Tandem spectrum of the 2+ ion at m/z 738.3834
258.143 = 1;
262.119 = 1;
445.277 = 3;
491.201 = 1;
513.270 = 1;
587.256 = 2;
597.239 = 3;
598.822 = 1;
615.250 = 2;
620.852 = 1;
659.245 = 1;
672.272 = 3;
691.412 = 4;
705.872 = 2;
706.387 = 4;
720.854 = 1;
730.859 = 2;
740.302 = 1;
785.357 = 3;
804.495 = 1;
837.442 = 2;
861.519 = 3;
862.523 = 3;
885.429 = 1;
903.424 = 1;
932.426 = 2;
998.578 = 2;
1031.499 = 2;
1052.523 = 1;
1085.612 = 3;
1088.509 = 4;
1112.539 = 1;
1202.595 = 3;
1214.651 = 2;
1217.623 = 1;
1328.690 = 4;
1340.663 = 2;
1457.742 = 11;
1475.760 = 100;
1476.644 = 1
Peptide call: FNESHGIFVGLQK
Chance of being right: 0.99
Precursor mass error: -3.1 ppm
Share of listed intensity explained: 77%
Bonds covered: 10 of 12
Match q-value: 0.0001
Taxon: Mus musculus
Stretches of unproven order: L11-K13
Peak labels:
| m/z | ion |
|---|---|
| 445.277 | y4 |
| 691.412 | y6 |
| 804.495 | y7 |
| 861.519 | y8 |
| 998.578 | y9 |
| 1085.612 | y10 |
| 1214.651 | y11 |
| 1328.690 | y12 |
| 262.119 | b2 |
| 615.250 | b5 |
| 672.272 | b6 |
| 785.357 | b7 |
| 932.426 | b8 |
| 1031.499 | b9 |
| 1088.509 | b10 |
| 258.143 | y2-NH3 |
| 598.822 | y11-H2O^2 |
| 597.239 | b5-H2O |
| 587.256 | a5 |
| 1475.760 | parent |

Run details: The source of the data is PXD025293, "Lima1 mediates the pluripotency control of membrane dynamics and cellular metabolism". Sample organism: Mus musculus. Proteins were digested with trypsin. Instrument of acquisition: timsTOF Pro. The software merged each recognised isotope cluster into one peak at charge 1.